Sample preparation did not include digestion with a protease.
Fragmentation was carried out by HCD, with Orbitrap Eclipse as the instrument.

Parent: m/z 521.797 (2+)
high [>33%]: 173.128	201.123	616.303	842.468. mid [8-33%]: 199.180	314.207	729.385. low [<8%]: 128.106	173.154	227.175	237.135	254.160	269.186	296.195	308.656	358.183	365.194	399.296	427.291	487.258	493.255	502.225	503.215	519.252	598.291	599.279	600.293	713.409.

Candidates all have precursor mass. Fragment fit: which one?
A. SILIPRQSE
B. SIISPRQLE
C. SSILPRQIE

Select A (SILIPRQSE). Matched b and y ions per candidate: 9 for A, 5 for B and 0 for C.

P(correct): 0.99
Interpreted peaks:
m/z 173.13: a2
m/z 199.18: int(IL-CO)
m/z 201.12: b2
m/z 227.18: int(IL)
m/z 254.16: int(PR)
m/z 296.20: b3-H2O
m/z 308.66: y5++
m/z 314.21: b3
m/z 365.19: y6++
m/z 399.30: a4
m/z 427.29: b4
m/z 502.23: y4-NH3
m/z 519.25: y4
m/z 598.29: y5-H2O
m/z 599.28: y5-NH3
m/z 616.30: y5
m/z 729.39: y6
m/z 842.47: y7